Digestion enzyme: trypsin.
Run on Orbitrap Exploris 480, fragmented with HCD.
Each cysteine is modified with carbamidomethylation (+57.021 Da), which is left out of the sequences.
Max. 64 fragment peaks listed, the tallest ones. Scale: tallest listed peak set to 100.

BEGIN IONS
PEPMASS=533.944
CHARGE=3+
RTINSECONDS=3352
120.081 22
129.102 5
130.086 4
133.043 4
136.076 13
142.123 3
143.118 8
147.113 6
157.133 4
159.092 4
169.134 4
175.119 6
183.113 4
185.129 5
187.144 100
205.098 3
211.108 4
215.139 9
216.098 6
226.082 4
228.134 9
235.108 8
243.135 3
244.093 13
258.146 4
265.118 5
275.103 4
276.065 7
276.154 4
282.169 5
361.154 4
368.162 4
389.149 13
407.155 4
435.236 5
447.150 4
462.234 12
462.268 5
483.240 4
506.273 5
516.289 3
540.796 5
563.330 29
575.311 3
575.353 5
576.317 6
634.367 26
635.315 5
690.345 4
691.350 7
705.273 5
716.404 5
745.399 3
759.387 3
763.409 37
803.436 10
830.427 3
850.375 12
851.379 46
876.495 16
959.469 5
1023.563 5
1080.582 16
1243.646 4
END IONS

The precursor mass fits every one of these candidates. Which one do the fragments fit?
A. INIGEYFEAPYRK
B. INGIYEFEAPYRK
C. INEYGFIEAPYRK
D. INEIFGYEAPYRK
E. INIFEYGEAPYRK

C fits best. Matched b and y ions: 7 for A, 7 for B, 11 for C, 7 for D and 6 for E.

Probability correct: 0.99
Peak assignments:
m/z 120.081: immonium F
m/z 129.102: y1-H2O
m/z 130.086: y1-NH3
m/z 136.076: immonium Y
m/z 147.113: y1
m/z 211.108: b2-NH3
m/z 228.134: b2
m/z 282.169: y4++
m/z 368.162: internal YGF
m/z 407.155: internal NEY
m/z 540.796: y9++
m/z 563.330: y4
m/z 634.367: y5
m/z 745.399: y6-H2O
m/z 763.409: y6
m/z 876.495: y7
m/z 1023.563: y8
m/z 1080.582: y9
m/z 1243.646: y10
Apparently also in the isolation window: IAAEGTVEAYIHGGGR [z=3] - y1 175.119, b2 185.129, y5 483.240, y7 759.387, y8 830.427, y9 959.469